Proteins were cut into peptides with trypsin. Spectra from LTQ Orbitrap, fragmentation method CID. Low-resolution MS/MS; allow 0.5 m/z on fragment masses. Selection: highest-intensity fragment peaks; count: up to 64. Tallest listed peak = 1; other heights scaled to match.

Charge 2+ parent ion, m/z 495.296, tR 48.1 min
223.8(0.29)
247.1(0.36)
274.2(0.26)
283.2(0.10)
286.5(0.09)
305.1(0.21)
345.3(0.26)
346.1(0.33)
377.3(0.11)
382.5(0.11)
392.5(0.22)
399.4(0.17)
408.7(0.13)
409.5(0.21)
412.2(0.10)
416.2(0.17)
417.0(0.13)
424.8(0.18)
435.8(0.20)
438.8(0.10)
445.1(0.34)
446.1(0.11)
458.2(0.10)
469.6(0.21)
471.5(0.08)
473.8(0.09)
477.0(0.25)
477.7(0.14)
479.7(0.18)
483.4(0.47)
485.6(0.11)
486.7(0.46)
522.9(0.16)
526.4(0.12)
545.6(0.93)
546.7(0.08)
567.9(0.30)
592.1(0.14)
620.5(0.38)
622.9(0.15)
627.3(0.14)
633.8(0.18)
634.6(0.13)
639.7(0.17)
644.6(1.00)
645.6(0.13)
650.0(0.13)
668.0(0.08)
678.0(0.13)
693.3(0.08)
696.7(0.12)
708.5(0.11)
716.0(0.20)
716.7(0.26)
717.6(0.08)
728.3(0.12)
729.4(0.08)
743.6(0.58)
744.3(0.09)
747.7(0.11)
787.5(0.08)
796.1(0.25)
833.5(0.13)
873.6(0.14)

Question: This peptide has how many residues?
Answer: Number of residues: 9.

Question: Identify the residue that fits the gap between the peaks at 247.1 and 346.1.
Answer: Delta = 99.0; match: valine (V) (residue mass 99.1).

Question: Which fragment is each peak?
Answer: y2 at 274.2 | y3 at 345.3 | y4 at 416.2 | y5 at 545.6 | y6 at 644.6 | y7 at 743.6 | b2 at 247.1 | b3 at 346.1 | b4 at 445.1 | precursor-H2O++ at 486.7 | b4 iso1 at 446.1 | y5 iso1 at 546.7 | y6 iso1 at 645.6

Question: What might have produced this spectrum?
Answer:
* VFVVEAAVR, very strong

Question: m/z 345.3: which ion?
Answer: You are looking at y3 at m/z 345.3, which corresponds to the last 3 residues (AVR), charge 1+.